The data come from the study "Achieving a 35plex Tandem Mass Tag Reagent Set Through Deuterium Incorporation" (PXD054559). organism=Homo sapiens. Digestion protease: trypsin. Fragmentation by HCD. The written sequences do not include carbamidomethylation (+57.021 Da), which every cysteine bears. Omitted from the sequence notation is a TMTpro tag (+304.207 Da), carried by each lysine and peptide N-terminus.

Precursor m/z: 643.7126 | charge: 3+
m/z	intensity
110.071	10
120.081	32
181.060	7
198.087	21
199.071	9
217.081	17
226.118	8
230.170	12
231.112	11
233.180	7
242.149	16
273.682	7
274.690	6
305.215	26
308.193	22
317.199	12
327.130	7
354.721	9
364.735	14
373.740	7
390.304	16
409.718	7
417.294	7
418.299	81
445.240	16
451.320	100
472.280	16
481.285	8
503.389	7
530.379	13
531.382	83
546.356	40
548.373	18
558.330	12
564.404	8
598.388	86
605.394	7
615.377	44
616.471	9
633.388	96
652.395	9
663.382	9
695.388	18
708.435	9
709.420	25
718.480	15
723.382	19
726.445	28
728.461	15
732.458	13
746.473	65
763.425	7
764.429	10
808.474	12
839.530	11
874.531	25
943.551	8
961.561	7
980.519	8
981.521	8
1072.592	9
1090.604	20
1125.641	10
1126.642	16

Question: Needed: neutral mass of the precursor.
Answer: 1928.116 Da [(m/z − 1.00728) × 3].

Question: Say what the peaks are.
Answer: 451.320 y1, 598.388 y2, 726.445 y3, 839.530 y4, 418.299 b1, 546.356 b2, 633.388 b3, 746.473 b4, 874.531 b5, 961.561 b6, 1090.604 b7, 708.435 y3-H2O, 709.420 y3-NH3, 615.377 b3-H2O, 728.461 b4-H2O, 943.551 b6-H2O, 1072.592 b7-H2O, 390.304 a1, 605.394 a3, 718.480 a4, 199.071 SE-H2O internal, 217.081 SE internal, 242.149 LQ internal, 120.081 immonium F, 305.215 tag ion

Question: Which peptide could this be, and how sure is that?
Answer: LQSLQSELQFK
Conf.: 99%

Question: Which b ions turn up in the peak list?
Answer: b1, b2, b3, b4, b5, b6 and b7.

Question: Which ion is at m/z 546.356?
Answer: The signal at m/z 546.356 corresponds to b2, namely the first 2 residues (LQ), charge 1+.